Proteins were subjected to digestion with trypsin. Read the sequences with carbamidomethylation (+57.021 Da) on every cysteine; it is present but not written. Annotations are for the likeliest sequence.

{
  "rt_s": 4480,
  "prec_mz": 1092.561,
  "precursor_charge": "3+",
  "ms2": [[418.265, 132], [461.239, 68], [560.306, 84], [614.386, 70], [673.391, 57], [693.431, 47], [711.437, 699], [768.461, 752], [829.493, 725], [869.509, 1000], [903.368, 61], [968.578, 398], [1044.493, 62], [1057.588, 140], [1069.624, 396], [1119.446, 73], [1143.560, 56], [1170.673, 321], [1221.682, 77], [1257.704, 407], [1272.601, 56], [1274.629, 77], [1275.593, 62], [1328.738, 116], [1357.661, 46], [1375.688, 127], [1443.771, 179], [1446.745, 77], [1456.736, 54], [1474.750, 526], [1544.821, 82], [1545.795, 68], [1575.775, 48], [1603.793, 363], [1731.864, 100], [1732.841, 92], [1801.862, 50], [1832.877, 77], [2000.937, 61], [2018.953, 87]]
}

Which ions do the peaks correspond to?
869.509 is y9, 768.461 is y8, 829.493 is b7, 711.437 is y7, 1474.750 is b13, 1257.704 is y13, 968.578 is y10, 1069.624 is y11, 1603.793 is b14, 1170.673 is y12, 1443.771 is y15, 1057.588 is b9, 418.265 is y4, 1375.688 is b12, 1328.738 is y14, 1731.864 is b15, 2018.953 is b18, 560.306 is b5, 1544.821 is y16, 1274.629 is b11, 614.386 is y6, 461.239 is b4, 1044.493 is b19-18^2+, 2000.937 is b18-18, 673.391 is b6, 1456.736 is b13-18, 693.431 is y7-18, 1357.661 is b12-18

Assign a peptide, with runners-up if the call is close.
  FAIEVLRPMGCTVEQTDASTTVTGPPVGTLK, confident

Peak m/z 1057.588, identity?
The ion observed at m/z 1057.588 is b9. It represents the first 9 residues (FAIEVLRPM), charge 1+.

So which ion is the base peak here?
Ion y9 is the peak at m/z 869.509: the last 9 residues (TGPPVGTLK), charge 1+.

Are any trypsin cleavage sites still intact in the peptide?
Missed sites: 0.